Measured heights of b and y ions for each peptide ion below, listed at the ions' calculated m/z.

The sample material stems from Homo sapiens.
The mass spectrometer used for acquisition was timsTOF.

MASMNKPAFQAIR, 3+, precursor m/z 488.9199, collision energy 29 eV
[
<203.08, 44> b2,
<288.20, 24> y2,
<290.12, 21> b3,
<359.24, 20> y3,
<416.20, 34> b8++,
<465.78, 36> y8++,
<487.30, 17> y4,
<522.80, 33> y9++,
<588.32, 20> y10++,
<631.84, 19> y11++,
<634.37, 22> y5,
<667.36, 36> y12++,
<705.40, 42> y6,
<802.46, 100> y7,
<930.55, 32> y8,
<1044.59, 9> y9,
<1175.64, 29> y10
]

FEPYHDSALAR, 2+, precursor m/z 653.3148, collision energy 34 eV
[
<277.12, 67> b2,
<359.24, 37> y3,
<430.28, 40> y4,
<517.31, 95> y5,
<632.34, 100> y6,
<674.29, 66> b5,
<769.40, 58> y7,
<789.32, 45> b6,
<932.46, 63> y8,
<1029.51, 67> y9,
<1060.47, 24> b9
]

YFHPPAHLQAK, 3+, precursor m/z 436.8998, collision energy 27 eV
[
<218.15, 44> y2,
<298.68, 52> y5++,
<311.14, 21> b2,
<334.20, 38> y6++,
<346.21, 19> y3,
<382.72, 22> y7++,
<425.70, 42> b7++,
<431.25, 100> y8++,
<448.20, 36> b3,
<459.29, 32> y4,
<482.25, 20> b8++,
<499.78, 32> y9++,
<545.25, 30> b4,
<573.31, 35> y10++,
<581.79, 15> b10++,
<596.35, 32> y5,
<642.30, 15> b5,
<667.39, 34> y6,
<713.34, 19> b6,
<764.44, 43> y7,
<850.40, 45> b7,
<861.49, 29> y8
]

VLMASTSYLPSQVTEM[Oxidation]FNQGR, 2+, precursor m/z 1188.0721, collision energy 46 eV
[
<603.32, 100> b6,
<621.31, 74> y5,
<853.41, 79> b8,
<966.50, 63> b9,
<1312.59, 60> y11,
<1377.71, 77> b13,
<1522.73, 49> y13
]

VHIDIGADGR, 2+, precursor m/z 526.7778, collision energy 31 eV
[
<232.14, 47> y2,
<237.13, 11> b2,
<347.17, 9> y3,
<350.22, 14> b3,
<418.20, 29> y4,
<465.25, 19> b4,
<475.23, 24> y5,
<578.33, 4> b5,
<588.31, 75> y6,
<635.35, 10> b6,
<703.34, 100> y7,
<706.39, 14> b7,
<816.42, 51> y8,
<821.42, 13> b8,
<878.44, 10> b9,
<953.48, 16> y9
]

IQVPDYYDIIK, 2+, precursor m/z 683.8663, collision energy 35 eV
[
<242.15, 96> b2,
<260.20, 59> y2,
<341.22, 82> b3,
<373.28, 80> y3,
<488.31, 49> y4,
<553.30, 31> b5,
<651.37, 43> y5,
<716.36, 36> b6,
<814.43, 37> y6,
<879.42, 71> b7,
<929.46, 34> y7,
<1026.51, 100> y8,
<1107.54, 23> b9,
<1125.58, 79> y9
]

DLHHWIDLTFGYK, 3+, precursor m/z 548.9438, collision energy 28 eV
[
<345.16, 54> b5++,
<366.18, 27> b3,
<367.20, 68> y3,
<401.70, 85> b6++,
<459.22, 100> b7++,
<503.24, 50> b4,
<514.27, 33> y4,
<515.76, 67> b8++,
<566.28, 62> b9++,
<571.80, 62> y9++,
<615.31, 60> y5,
<640.33, 51> y10++,
<689.32, 40> b5,
<728.40, 40> y6,
<843.42, 31> y7,
<917.43, 52> b7,
<956.51, 18> y8,
<1030.51, 29> b8,
<1131.56, 18> b9,
<1142.59, 58> y9
]

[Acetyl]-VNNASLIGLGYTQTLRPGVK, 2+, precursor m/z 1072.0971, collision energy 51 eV
[
<370.17, 63> b3,
<400.26, 52> y4,
<441.21, 34> b4,
<669.44, 68> y6,
<754.41, 100> b7,
<770.49, 19> y7,
<811.43, 28> b8,
<981.54, 25> b10,
<1219.68, 37> y11,
<1389.78, 63> y13
]

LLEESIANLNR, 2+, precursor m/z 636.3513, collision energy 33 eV
[
<227.18, 46> b2,
<356.22, 19> b3,
<402.25, 24> y3,
<485.26, 30> b4,
<516.29, 24> y4,
<572.29, 22> b5,
<587.33, 37> y5,
<685.38, 30> b6,
<700.41, 35> y6,
<756.41, 10> b7,
<787.44, 66> y7,
<916.48, 100> y8,
<983.54, 19> b9,
<1045.53, 65> y9,
<1158.61, 18> y10
]

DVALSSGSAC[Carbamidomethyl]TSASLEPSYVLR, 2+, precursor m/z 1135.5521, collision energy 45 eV
[
<286.14, 98> b3,
<399.22, 76> b4,
<717.34, 40> b8,
<734.42, 71> y6,
<788.38, 60> b9,
<863.46, 32> y7,
<948.41, 57> b10,
<976.55, 21> y8,
<1049.46, 37> b11,
<1063.58, 33> y9,
<1134.62, 40> y10,
<1136.49, 100> b12,
<1221.65, 48> y11,
<1294.56, 31> b14,
<1407.64, 37> b15,
<1482.73, 27> y13,
<1536.68, 42> b16,
<1553.76, 48> y14,
<1697.82, 84> y16
]